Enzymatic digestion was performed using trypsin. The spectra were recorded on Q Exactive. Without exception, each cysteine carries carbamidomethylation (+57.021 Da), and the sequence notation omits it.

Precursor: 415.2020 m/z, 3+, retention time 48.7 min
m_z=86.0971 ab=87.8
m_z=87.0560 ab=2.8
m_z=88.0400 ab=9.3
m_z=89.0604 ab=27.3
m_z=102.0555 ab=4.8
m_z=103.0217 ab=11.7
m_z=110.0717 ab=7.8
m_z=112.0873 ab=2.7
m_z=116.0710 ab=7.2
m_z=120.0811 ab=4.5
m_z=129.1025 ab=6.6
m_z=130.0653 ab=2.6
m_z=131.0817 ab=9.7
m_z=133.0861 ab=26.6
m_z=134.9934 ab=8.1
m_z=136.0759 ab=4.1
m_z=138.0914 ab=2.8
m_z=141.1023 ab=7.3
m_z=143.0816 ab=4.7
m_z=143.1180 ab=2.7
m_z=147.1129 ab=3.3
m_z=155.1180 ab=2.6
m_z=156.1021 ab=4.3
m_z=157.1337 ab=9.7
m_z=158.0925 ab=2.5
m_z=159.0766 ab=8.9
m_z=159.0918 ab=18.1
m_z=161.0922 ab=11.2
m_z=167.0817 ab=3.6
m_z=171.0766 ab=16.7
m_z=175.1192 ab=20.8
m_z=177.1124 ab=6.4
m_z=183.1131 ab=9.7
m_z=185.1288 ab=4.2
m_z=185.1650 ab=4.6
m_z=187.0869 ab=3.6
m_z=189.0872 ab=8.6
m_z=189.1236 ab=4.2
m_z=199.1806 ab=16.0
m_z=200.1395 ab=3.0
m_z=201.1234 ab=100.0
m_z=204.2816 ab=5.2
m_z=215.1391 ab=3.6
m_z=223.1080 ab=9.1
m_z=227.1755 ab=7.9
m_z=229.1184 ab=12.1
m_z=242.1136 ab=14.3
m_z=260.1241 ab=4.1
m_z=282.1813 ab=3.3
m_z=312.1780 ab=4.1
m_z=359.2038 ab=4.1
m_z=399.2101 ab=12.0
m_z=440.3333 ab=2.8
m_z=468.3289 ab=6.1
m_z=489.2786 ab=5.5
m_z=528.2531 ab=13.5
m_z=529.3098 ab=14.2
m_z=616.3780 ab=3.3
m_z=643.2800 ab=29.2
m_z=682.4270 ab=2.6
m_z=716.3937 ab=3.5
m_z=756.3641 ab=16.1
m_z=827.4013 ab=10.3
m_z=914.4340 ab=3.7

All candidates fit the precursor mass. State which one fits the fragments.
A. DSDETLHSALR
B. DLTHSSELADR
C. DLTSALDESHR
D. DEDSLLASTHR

Answer: C
Matches among the b and y ions: 1 for A, 3 for B, 9 for C and 2 for D.

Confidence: 99%
Explained peaks: 86.10 = L/I immonium, 88.04 = a1, 102.06 = E immonium, 110.07 = H immonium, 112.09 = R-NH3 immonium, 131.08 = int. SA-CO, 157.13 = int. AL-CO, 158.09 = y1-NH3, 159.08 = int. SA, 161.09 = int. TS-CO, 171.08 = int. TS-H2O, 175.12 = y1, 185.13 = int. AL, 189.09 = int. TS, 201.12 = a2, 215.14 = int. LT, 229.12 = b2, 242.11 = int. TSA-H2O, 260.12 = int. TSA, 312.18 = y2, 399.21 = y3, 528.25 = y4, 643.28 = y5, 756.36 = y6, 827.40 = y7, 914.43 = y8